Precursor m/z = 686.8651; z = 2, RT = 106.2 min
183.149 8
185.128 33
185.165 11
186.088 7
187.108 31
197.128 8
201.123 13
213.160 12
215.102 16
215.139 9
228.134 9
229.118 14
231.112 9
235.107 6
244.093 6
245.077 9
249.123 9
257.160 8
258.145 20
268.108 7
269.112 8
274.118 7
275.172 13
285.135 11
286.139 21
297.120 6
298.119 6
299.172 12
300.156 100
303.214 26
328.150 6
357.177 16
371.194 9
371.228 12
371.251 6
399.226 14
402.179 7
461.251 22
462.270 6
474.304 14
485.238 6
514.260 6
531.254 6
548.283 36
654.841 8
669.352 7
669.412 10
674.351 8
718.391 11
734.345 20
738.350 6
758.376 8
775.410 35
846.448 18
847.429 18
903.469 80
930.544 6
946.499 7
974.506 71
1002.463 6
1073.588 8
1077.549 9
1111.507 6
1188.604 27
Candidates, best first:
1. AIDVAGAGGISWQK 0.99
Share of listed intensity explained: 65%; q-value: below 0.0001; Source protein: Isopentenyl-diphosphate delta-isomerase (fni, Q8KFR5); Organism: Chlorobaculum tepidum; Neutral mass: 1371.716 Da
Fragment matches: {"b2": 185.13, "int GAG": 186.09, "int DV-CO": 187.11, "int IS": 201.12, "int DV": 215.10, "int VAG": 228.13, "int ID": 229.12, "y2-H2O": 257.16, "y2-NH3": 258.15, "int SW": 274.12, "y2": 275.17, "int DVA": 286.14, "int VAGA": 299.17, "b3": 300.16, "a4": 371.23, "b4": 399.23, "int SWQ": 402.18, "y3": 461.25, "y4-NH3": 531.25, "y4": 548.28, "y6": 718.39, "y7": 775.41, "y8": 846.45, "y9": 903.47, "y10": 974.51, "y12": 1188.60}

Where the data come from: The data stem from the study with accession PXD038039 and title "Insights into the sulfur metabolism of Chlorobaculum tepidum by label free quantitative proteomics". Species: Chlorobaculum tepidum TLS. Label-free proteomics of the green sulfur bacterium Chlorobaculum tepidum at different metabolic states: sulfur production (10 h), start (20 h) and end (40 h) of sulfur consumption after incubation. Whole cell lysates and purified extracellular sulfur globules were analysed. Conditions of this sample: material: whole cell lysate; time: 40 hours post incubation. Enzyme: trypsin. Fragmented using HCD.